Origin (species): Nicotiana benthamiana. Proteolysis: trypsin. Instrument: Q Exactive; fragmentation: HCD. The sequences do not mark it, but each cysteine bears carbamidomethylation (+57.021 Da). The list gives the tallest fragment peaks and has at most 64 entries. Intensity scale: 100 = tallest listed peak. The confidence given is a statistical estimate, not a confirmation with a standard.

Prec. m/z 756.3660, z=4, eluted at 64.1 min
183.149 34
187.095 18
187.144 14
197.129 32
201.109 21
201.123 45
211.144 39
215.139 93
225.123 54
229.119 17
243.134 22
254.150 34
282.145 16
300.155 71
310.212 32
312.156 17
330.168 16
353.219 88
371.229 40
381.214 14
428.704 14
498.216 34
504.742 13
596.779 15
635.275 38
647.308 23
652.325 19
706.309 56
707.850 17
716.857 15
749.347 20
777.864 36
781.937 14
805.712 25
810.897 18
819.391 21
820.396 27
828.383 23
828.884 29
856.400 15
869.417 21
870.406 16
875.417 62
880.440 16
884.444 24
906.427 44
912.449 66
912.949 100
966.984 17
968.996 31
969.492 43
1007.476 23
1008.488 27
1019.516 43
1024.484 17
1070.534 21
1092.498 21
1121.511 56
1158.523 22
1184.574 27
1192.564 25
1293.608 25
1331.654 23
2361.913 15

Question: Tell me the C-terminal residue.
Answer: Arginine, R.

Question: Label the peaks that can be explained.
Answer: 498.216: y3 | 635.275: y4 | 706.309: y5 | 819.391: y6 | 906.427: y7 | 1007.476: y8 | 1121.511: y9 | 1192.564: y10 | 596.779: y10++ | 1293.608: y11 | 647.308: y11++ | 749.347: y13++ | 777.864: y14++ | 828.383: y15++ | 1092.498: y19++ | 875.417: y23+++ | 243.134: b2 | 300.155: b3 | 1008.488: b19++ | 225.123: b2-H2O | 282.145: b3-H2O | 381.214: b4-H2O | 215.139: a2 | 183.149: int(PI-CO) | 197.129: int(VP) | 201.123: int(SL) | 211.144: int(PI) | 254.150: int(GVP) | 310.212: int(VPI) | 828.884: y15++ isotope

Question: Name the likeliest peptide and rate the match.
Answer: ELGVPIVMHDYLTGGFTANTSLAHYCR (0.99)